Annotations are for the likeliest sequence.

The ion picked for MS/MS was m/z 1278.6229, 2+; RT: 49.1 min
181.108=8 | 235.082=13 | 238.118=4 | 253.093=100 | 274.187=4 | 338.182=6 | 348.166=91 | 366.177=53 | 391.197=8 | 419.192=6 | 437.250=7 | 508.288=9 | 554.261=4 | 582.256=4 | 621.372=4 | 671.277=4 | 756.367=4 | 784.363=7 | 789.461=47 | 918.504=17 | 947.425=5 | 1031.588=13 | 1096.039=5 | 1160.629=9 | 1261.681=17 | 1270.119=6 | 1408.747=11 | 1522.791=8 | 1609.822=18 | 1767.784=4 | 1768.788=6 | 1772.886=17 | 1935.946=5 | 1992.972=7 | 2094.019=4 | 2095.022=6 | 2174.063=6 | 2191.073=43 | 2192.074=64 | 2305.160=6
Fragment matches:
| m/z | ion |
|---|---|
| 235.082 | b2-H2O |
| 253.093 | b2 |
| 274.187 | y2 |
| 338.182 | a3 |
| 348.166 | b3-H2O |
| 366.177 | b3 |
| 419.192 | int. PTGY |
| 437.250 | y3 |
| 508.288 | y4 |
| 582.256 | int. PTGYY |
| 621.372 | y5 |
| 756.367 | a7 |
| 784.363 | b7 |
| 789.461 | y7 |
| 918.504 | y8 |
| 947.425 | b8 |
| 1031.588 | y9 |
| 1096.039 | y19++ |
| 1160.629 | y10 |
| 1261.681 | y11 |
| 1270.119 | p-NH3++ |
| 1408.747 | y12 |
| 1522.791 | y13 |
| 1609.822 | y14 |
| 1767.784 | b15 |
| 1768.788 | b15 13C |
| 1772.886 | y15 |
| 1935.946 | y16 |
| 1992.972 | y17 |
| 2094.019 | y18 |
| 2095.022 | y18 13C |
| 2191.073 | y19 |
| 2192.074 | y19 13C |
Proposed peptide: HDIPTGYYSNFTEIEPALAYVR
Confidence in the match: 0.99
Modifications: none | Calculated monoisotopic mass: 2555.2333 Da | Precursor error: -0.8 ppm | Backbone bonds with an ion: 18 of 21 | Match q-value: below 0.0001 | Taxon: Aliivibrio salmonicida | Precursor neutral mass: 2555.231 Da

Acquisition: The analysed material came from Aliivibrio salmonicida LFI1238. The sample was digested using trypsin. Acquired on Q Exactive with HCD.